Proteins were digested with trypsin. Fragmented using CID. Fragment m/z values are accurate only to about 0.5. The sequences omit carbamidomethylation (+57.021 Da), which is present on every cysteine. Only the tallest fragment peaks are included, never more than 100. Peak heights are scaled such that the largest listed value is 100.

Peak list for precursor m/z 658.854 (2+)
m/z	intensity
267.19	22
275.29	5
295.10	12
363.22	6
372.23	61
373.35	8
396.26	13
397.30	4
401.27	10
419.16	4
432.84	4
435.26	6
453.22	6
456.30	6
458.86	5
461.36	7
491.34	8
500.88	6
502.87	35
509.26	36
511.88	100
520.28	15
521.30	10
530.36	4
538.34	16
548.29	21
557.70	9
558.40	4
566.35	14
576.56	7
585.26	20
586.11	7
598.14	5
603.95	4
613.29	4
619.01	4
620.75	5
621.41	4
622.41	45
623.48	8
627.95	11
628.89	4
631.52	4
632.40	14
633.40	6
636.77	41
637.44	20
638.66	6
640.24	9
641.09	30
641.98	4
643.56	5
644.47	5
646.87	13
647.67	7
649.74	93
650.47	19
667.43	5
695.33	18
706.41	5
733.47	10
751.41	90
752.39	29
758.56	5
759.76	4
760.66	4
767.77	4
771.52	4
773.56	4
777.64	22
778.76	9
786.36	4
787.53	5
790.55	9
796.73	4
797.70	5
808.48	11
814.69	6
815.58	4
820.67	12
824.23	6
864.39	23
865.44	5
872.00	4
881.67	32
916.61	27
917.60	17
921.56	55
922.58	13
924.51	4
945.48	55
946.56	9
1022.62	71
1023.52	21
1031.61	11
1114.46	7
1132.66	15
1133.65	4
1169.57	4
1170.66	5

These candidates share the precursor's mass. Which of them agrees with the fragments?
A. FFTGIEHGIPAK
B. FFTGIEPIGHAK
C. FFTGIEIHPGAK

C - FFTGIEIHPGAK. The b and y ions that match come to 17 for A, 17 for B and 23 for C.

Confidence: very strong
Fragment matches: y10²⁺ = 511.88 | precursor-H2O²⁺ = 649.74 | y7 = 751.41 | y10 = 1022.62 | y4 = 372.23 | y9 = 921.56 | b8 = 945.48 | y6 = 622.41 | y5 = 509.26 | y7 iso1 = 752.39 | y8 = 864.39 | a2 = 267.19 | b5-H2O = 548.29 | y10 iso1 = 1023.52 | b6 = 695.33 | a5 = 538.34 | b5 = 566.35 | b3 = 396.26 | y9 iso1 = 922.58 | b2 = 295.10 | b7 = 808.48 | b8 iso1 = 946.56 | y4 iso1 = 373.35 | y5-H2O = 491.34 | y6 iso1 = 623.48 | b4 = 453.22 | b4-H2O = 435.26 | b11 = 1170.66 | y8 iso1 = 865.44 | y3 = 275.29 | b3 iso1 = 397.30 | y11 = 1169.57